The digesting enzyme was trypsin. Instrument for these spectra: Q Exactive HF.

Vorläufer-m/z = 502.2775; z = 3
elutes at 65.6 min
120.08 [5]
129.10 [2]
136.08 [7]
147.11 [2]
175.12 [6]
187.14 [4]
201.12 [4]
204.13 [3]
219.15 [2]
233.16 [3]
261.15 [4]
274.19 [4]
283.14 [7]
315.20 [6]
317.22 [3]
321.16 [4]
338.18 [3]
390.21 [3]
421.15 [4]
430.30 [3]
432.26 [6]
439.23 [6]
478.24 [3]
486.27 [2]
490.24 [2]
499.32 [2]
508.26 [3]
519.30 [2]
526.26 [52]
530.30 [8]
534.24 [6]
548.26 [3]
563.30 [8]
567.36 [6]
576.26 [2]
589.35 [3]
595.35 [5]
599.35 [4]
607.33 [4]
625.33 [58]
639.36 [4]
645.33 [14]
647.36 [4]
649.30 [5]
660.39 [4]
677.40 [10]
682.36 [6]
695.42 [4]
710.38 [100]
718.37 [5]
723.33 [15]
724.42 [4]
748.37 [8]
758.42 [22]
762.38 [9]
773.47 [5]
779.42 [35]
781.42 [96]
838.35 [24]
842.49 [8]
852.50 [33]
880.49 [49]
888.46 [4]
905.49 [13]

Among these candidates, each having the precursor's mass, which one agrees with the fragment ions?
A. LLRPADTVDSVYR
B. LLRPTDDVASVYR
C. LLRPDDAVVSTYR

Option: C; peptide: LLRPDDAVVSTYR. Matched b and y ion counts: 2 for A, 2 for B and 8 for C.

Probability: 0.99
Identified fragments: y1 = 175.12, y2 = 338.18, y3 = 439.23, y4 = 526.26, y5 = 625.33, b6 = 710.38, b7 = 781.42, b8 = 880.49, y2-NH3 = 321.16, y4-H2O = 508.26, y5-H2O = 607.33, a8 = 852.50, imm Y = 136.08